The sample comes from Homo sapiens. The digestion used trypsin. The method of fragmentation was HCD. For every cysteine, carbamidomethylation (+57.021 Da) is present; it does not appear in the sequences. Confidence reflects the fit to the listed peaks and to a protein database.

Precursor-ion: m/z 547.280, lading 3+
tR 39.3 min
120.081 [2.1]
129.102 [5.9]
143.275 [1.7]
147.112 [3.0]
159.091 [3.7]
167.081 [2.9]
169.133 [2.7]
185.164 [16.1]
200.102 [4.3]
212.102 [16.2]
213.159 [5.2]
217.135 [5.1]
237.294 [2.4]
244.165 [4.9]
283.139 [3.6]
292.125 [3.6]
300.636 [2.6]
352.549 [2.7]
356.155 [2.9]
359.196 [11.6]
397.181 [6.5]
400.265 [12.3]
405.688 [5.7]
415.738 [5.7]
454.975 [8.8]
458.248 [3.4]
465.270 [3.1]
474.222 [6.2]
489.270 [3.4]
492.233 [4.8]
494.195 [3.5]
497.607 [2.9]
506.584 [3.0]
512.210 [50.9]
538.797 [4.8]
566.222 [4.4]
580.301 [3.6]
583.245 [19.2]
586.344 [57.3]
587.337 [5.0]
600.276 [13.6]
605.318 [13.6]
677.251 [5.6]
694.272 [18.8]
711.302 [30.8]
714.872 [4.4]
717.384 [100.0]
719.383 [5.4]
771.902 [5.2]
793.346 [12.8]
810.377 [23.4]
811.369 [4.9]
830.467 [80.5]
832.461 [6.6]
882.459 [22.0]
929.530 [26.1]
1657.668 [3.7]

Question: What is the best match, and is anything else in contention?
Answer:
* PNANDAQVLMWRPK (90%)

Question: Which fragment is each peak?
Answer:
mz,ion
129.102,y1-H2O
147.112,y1
159.091,imm. W
185.164,int VL-CO
200.102,int AQ
212.102,b2
213.159,int VL
244.165,y2
283.139,b3
359.196,y5²⁺
397.181,b4
400.265,y3
415.738,y6²⁺
465.270,y7²⁺
494.195,b5-H2O
512.210,b5
566.222,b6-NH3
583.245,b6
586.344,y4
694.272,b7-NH3
711.302,b7
714.872,y12²⁺
717.384,y5
793.346,b8-NH3
810.377,b8
830.467,y6
929.530,y7

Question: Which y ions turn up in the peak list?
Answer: y1, y2, y3, y4, y5, y6, y7 and y12.